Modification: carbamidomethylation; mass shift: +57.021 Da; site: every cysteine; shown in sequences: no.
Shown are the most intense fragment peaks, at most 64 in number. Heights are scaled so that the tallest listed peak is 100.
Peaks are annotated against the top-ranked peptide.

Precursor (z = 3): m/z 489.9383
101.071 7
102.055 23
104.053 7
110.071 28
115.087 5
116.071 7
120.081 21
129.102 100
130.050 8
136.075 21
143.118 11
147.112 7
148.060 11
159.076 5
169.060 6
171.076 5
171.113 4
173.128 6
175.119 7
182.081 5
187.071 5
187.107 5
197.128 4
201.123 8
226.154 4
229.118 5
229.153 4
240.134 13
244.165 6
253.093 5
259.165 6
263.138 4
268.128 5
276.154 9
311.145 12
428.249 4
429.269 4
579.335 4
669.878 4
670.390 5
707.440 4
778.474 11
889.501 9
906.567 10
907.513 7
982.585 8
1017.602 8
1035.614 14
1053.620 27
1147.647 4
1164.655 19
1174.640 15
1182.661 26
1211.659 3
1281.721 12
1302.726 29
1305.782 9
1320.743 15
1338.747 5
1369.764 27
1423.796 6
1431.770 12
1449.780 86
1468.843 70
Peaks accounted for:
- y1, 148.060
- y2, 276.154
- y7, 982.585
- y8, 1053.620
- y9, 1182.661
- y10, 1281.721
- y11, 1338.747
- y11^2+, 669.878
- b2, 187.071
- b11, 1320.743
- y1-18, 130.050
- y8-18, 1035.614
- y9-18, 1164.655
- b2-18, 169.060
- b3-18, 268.128
- b10-18, 1174.640
- b11-18, 1302.726
- a1, 102.055
- a2, 159.076
- internal VEAK, 428.249
- internal KRFF, 579.335
- imm. F, 120.081
Best hit: EGVEAKRFFKKE [confident, 99%]
Modified residues: none | Calculated mass: 1466.7882 Da | Mass error: +3.3 ppm | Matched intensity: 33% | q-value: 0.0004 | From protein: Fatty acid-binding protein, intestinal (Fabp2, P55050) | Observed mass: 1466.793 Da | Order taken from the database: K6-K10

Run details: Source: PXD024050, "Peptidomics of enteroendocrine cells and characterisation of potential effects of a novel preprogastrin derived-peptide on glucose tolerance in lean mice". The biological material was derived from Mus musculus. The workflow contained no protease digestion step. The data come from Q Exactive.